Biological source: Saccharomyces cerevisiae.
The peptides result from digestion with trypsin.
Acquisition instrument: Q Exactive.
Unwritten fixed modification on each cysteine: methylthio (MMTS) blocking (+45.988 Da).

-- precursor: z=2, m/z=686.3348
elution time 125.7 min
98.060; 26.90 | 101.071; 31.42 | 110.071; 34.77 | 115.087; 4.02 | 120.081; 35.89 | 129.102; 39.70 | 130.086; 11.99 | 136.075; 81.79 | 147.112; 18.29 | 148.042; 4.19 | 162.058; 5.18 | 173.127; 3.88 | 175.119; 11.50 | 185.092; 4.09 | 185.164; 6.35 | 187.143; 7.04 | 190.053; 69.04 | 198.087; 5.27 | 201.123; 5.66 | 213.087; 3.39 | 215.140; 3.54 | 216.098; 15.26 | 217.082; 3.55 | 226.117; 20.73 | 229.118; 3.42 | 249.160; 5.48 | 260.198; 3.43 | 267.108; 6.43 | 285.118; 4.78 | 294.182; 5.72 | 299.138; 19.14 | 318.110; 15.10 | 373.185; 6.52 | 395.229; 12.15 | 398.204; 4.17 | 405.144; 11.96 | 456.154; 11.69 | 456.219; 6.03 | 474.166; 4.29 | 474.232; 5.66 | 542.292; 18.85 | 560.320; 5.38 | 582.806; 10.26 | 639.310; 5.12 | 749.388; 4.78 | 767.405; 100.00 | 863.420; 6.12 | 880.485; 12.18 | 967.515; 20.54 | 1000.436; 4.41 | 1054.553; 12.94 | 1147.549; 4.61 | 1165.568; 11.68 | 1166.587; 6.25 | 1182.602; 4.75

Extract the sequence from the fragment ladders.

The precursor is at m/z 686.3348, its charge is 2+, and its neutral mass is 1370.655 Da.

The y ladder begins at 19.018 (water plus a proton) and is read from the C-terminus:
y1 147.112: +128.094 = K
y2 294.182: +147.070 = F
y3 395.229: +101.047 = T
y4 542.292: +147.063 = F
y6 767.405: +225.113 = perhaps P + Q (order unknown)
y7 880.485: +113.080 = L/I
y8 967.515: +87.030 = S
y9 1054.553: +87.038 = S
y10 1182.602: +128.049 = Q
From the final y ion to the full peptide (MH+): 189.06 = M(+15.99) with the terminal +42.01

b ladder from the N-terminus, baseline proton = 1.007:
b1 190.053: +189.046 = M(+15.99) with the terminal +42.01
b2 318.110: +128.057 = Q
b3 405.144: +87.034 = S

What the steps support is (ac)-M(ox)QSSL[gap 225.113]FTFK; they leave the rest open. L is written for L/I.

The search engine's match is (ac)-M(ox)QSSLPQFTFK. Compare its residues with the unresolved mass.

225.113: PQ, 225.111 by calculation
Calculated mass 1370.654 Da; observed 1370.655 Da.

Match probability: 99%
Ions assigned: [(767.405, "y6"), (190.053, "b1"), (129.102, "y1-H2O"), (120.081, "immonium F"), (101.071, "immonium Q"), (226.117, "PQ internal"), (967.515, "y8"), (542.292, "y4"), (147.112, "y1"), (216.098, "QS internal"), (318.110, "b2"), (1054.553, "y9"), (880.485, "y7"), (395.229, "y3"), (130.086, "y1-NH3"), (405.144, "b3"), (1165.568, "y10-NH3"), (582.806, "y10-H2O 2+"), (373.185, "PQF internal"), (294.182, "y2"), (201.123, "SL internal"), (474.232, "PQFT internal"), (198.087, "QS-H2O internal"), (162.058, "a1"), (749.388, "y6-H2O"), (1182.602, "y10"), (474.166, "b4-H2O"), (173.127, "SL-CO internal")]